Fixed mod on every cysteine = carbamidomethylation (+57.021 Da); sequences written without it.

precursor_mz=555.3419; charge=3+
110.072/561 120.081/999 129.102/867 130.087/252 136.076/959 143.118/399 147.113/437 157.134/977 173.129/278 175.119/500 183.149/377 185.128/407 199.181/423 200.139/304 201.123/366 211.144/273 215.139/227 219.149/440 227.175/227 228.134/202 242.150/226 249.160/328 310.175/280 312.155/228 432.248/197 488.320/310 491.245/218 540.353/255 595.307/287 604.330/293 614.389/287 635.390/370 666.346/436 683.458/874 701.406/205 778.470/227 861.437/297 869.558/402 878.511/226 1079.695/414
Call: AIETVAPISVPGLLKR
Posterior probability: 90%
PTMs: none | Calculated mass: 1663.0032 Da | Precursor error: +0.4 ppm | Intensity explained: 26% | Cleavages seen: 5 of 15 | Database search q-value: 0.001
Peak identities:
175.119,y1+
683.458,y6+
869.558,y8+
1079.695,y10+
540.353,y10++
185.128,b2+
200.139,y3-NH3++
157.134,a2+

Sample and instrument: The sample originates from Tenebrio molitor. Sample details: material: ovary; time: 1 days post-eclosion. Proteolysis was carried out with trypsin. How were the spectra acquired? On Q Exactive HF, using HCD.